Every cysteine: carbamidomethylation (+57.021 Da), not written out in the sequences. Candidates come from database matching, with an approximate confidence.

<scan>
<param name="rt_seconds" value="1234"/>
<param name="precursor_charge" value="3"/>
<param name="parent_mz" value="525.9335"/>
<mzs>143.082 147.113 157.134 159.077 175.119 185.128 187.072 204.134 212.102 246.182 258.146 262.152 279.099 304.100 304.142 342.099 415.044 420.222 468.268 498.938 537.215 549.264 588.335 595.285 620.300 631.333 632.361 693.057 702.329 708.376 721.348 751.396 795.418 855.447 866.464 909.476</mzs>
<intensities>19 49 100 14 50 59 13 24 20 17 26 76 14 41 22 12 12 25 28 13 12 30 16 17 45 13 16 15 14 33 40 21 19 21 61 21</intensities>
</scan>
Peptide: HVRDSLFTAESGTR
Match probability: 0.99
Formula: C66H106N22O23 | Theoretical neutral mass: 1574.7801 Da | Backbone bonds with an ion: 6 of 13 | Protein: Collagen alpha-1(XIV) chain (COL14A1, E1BA17) | Residues: 1127-1140 | Organism: Bos taurus | Measured neutral mass: 1574.779 Da
Fragment annotation:
y1 175.119
y4 420.222
y5 549.264
y6 620.300
b6 708.376
y7 721.348
b7 855.447

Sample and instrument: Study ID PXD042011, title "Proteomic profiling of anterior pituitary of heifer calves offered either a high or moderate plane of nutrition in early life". organism=Bos taurus. The sample: material: anterior pituitary; time: 21 weeks of age. Enzymatic digestion was performed using trypsin. The peptide ions were fragmented by HCD; the mass spectrometer was Q Exactive HF.